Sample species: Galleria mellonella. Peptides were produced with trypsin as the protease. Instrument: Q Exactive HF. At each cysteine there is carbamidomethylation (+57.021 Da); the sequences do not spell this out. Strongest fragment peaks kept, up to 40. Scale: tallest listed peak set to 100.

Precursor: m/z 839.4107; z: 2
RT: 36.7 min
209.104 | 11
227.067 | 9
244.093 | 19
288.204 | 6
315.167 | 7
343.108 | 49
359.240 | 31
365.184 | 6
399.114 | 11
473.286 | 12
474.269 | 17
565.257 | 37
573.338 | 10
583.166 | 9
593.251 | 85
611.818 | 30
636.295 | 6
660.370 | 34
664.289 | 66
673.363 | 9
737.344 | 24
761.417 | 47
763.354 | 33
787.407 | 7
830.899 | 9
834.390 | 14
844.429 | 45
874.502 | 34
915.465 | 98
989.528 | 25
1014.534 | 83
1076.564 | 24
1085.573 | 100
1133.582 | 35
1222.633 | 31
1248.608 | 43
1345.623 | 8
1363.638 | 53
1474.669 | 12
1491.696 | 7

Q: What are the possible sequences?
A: (pyro)-QACIHAVAGNAENALR
Confidence: secure
Other contenders: none found

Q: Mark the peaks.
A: y11 (1085.573), y9 (915.465), b5 (593.251), y10 (1014.534), b6 (664.289), b3 (343.108), y8 (844.429), a5 (565.257), b7 (763.354), y3 (359.240), y12 (1222.633), y12++ (611.818), int. EN (244.093), b8 (834.390), y4 (473.286), int. HA (209.104), y6 (673.363), parent-NH3++ (830.899), y7 (787.407), y2 (288.204), a6 (636.295)

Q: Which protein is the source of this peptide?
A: Apolipophorin (Q68YP1), residues 1162 to 1177; number of other genes with the same peptide: 1.

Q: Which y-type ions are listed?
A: y2, y3, y4, y6, y7, y8, y9, y10, y11 and y12.

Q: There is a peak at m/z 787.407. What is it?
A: m/z 787.407: y7, the last 7 residues (NAENALR), charge 1+.